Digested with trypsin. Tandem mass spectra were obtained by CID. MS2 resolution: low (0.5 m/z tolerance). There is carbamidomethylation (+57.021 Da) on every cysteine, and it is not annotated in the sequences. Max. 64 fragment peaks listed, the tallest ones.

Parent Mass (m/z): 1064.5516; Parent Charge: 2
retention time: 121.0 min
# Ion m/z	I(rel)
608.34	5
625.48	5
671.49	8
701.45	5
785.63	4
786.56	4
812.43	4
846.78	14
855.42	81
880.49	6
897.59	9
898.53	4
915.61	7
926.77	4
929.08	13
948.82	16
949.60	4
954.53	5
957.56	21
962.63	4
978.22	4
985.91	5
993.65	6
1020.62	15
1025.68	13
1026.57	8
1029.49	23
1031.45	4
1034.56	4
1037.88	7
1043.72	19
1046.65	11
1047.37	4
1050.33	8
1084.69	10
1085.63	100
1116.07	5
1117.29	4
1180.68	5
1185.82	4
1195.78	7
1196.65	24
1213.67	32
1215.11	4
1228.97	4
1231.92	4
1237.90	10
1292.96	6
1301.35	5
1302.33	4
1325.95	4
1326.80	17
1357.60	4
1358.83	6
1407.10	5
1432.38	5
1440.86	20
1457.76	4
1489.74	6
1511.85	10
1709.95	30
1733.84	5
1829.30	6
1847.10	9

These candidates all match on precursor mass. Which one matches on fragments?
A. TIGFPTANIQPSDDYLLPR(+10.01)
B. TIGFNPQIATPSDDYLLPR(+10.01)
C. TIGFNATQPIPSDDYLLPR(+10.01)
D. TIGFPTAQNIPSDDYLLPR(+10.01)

A fits best.

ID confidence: 0.99
Identified fragments: y5+ 671.49, y6+ 786.56, y15-H2O++ 846.78, y15++ 855.42, b9-H2O+ 897.59, b9+ 915.61, y16++ 929.08, y17-H2O++ 948.82, y17++ 957.56, b10-H2O+ 1025.68, b10+ 1043.72, y9+ 1085.63, y10-H2O+ 1195.78, y10-NH3+ 1196.65, y10+ 1213.67, y11+ 1326.80, y12+ 1440.86, b14+ 1457.76, y13+ 1511.85, y15+ 1709.95, b16+ 1733.84, b17+ 1847.10